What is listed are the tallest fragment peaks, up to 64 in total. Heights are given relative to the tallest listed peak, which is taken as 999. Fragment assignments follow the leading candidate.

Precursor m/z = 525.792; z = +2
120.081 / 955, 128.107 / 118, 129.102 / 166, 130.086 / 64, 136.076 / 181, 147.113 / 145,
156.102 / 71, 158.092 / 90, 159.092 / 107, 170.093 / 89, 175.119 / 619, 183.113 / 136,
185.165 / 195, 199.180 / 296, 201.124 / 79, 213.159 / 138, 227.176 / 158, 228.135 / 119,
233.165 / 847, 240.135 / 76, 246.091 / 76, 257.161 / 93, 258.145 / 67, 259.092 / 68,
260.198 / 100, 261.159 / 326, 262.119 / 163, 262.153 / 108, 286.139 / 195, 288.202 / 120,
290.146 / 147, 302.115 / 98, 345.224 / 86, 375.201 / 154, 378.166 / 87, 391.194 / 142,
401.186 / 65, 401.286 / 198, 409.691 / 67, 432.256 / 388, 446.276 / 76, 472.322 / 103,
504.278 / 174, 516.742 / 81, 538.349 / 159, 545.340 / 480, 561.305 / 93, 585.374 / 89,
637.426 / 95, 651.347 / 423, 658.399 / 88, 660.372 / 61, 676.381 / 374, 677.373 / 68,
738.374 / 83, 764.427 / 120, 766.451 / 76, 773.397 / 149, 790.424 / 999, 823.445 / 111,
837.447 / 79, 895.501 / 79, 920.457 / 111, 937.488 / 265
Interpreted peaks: y1 at 175.12; y3 at 345.22; y4 at 432.26; y5 at 545.34; y6 at 676.38; y7 at 790.42; y8 at 937.49; b2 at 261.16; b3 at 375.20; y1-NH3 at 158.09; y2-NH3 at 257.16; y7-NH3 at 773.40; y8-NH3 at 920.46; a2 at 233.17; internal-LS-H2O at 183.11; internal-LS at 201.12; internal-SAV-H2O at 240.14; internal-NM at 246.09; internal-SAV at 258.15; internal-FN at 262.12; imm F at 120.08
Peptide: LFNMLSAVR (prob. 99%)
Modifications: none; Formula: C47H79N13O12S; Share of listed intensity explained: 55%; Cleavages seen: 7 of 8; Order not fixed by the main ion series: A7-V8

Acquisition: Sample details: run type: standard. Fragmentation | HCD. Origin: chemical peptide synthesis.